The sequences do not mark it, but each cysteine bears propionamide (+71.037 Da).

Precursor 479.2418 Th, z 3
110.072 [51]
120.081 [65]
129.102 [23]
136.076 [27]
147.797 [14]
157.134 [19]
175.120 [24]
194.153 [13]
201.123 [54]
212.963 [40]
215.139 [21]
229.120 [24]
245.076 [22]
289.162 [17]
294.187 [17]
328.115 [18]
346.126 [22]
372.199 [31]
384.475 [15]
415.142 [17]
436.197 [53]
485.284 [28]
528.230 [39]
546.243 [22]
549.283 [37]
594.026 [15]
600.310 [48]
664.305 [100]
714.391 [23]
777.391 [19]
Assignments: 175.120: y1; 201.123: b2; 289.162: y2; 328.115: internal DET-H2O; 346.126: internal DET; 372.199: y3-CH4SO; 436.197: y3; 485.284: y4-CH4SO; 528.230: b5-H2O; 546.243: b5; 549.283: y4; 600.310: y5-CH4SO; 664.305: y5; 777.391: y6
Possible peptides: {"LSDETLLDIM[Oxidation]NR": 0.99}
PTMs: oxidation on M10 | Monoisotopic mass: 1434.7024 Da | Precursor mass error: +0.8 ppm | Cleavages seen: 8 of 11 | From protein: Hexokinase-1 (HK1, P27595) | Taxon: Bos taurus | Precursor neutral mass: 1434.704 Da

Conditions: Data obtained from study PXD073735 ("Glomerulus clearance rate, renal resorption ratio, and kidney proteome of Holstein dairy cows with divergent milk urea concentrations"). The sample was obtained from Bos taurus. Sample details: strain: German Holstein; material: kidney cortex and medulla; medium: total mixed ration, 15% crude protein. Enzymatic digestion was performed using trypsin. The experiment used Q Exactive HF as its mass spectrometer.